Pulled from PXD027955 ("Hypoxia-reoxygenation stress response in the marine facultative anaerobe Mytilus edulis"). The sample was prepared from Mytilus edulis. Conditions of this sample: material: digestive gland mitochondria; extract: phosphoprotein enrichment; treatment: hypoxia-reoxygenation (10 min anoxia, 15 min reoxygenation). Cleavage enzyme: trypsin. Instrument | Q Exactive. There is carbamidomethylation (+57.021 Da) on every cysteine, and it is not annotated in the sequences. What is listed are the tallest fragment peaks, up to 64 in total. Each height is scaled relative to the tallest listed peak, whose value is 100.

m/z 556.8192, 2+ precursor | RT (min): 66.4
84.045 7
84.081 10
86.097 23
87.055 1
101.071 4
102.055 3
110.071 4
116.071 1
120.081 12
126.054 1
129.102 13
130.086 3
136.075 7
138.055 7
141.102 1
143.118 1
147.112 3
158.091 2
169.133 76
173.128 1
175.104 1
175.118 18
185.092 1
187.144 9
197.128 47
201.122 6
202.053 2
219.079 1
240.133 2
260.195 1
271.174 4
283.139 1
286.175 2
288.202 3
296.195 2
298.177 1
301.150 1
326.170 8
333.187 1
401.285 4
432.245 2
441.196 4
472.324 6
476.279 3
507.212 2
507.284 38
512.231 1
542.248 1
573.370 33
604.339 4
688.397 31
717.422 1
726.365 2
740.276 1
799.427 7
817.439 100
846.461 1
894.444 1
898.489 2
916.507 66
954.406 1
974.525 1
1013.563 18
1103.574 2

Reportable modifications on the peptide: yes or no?
No.

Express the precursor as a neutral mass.
1111.624 Da [(m/z − 1.00728) × 2].

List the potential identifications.
VPVEDTALIR
Confidence: very high

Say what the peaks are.
84.045	immonium E-H2O
86.097	immonium L/I
102.055	immonium E
158.091	y1-NH3
169.133	a2
175.118	y1
197.128	b2
271.174	y2-NH3
286.175	internal-TAL
288.202	y2
296.195	b3
326.170	internal-PVE
401.285	y3
441.196	internal-PVED
472.324	y4
507.284	y9++
542.248	internal-PVEDT
573.370	y5
688.397	y6
799.427	y7-H2O
817.439	y7
898.489	y8-H2O
916.507	y8
1013.563	y9

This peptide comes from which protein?
PpnK (MEDL_37389, A0A8S3SZP5), residues 323 to 332; the same sequence is also encoded elsewhere (other genes: 1).

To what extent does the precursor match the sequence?
From the calculated m/z, 556.8191, an error of +0.1 ppm follows.

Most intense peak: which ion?
The signal at m/z 817.439 corresponds to y7, namely the last 7 residues (EDTALIR), charge 1+.